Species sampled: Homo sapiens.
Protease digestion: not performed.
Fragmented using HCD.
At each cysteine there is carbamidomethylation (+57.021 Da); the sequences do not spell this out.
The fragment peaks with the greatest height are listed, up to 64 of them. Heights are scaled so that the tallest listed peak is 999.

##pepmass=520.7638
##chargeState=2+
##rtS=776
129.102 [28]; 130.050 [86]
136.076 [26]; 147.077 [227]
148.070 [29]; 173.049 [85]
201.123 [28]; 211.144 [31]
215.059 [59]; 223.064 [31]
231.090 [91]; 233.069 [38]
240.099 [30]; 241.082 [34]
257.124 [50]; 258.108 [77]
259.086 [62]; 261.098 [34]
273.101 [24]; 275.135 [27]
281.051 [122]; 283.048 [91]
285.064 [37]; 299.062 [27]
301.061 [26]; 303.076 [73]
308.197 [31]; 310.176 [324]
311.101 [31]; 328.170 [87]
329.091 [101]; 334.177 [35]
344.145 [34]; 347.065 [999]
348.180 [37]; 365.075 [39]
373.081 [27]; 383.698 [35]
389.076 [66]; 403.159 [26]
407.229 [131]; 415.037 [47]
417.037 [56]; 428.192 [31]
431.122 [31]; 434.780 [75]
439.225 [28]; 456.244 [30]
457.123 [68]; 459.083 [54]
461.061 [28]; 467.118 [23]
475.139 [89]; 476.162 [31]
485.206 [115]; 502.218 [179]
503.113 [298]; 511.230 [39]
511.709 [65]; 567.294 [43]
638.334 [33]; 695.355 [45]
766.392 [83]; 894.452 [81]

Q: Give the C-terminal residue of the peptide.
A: Q = glutamine.

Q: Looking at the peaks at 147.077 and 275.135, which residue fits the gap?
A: Observed difference: 128.058. Matching residue: glutamine (Q). Residue mass: 128.059.

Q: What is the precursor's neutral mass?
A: The expression (m/z − 1.00728) × 2 evaluates to 1039.513 Da.

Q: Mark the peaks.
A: 147.077: y_1 +Q | 275.135: y_2 +Q | 328.170: b_3 +MPV | 567.294: b_6 +PAA | 638.334: b_7 +A | 695.355: b_8 +G | 766.392: b_9 +A | 894.452: b_10 +Q | 130.050: y_1-NH3 | 257.124: y_2-H2O | 258.108: y_2-NH3

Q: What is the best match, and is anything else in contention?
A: MPVPAAAGAQQ - 99%

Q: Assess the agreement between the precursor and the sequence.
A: From the calculated m/z, 520.7633, an error of +0.9 ppm follows.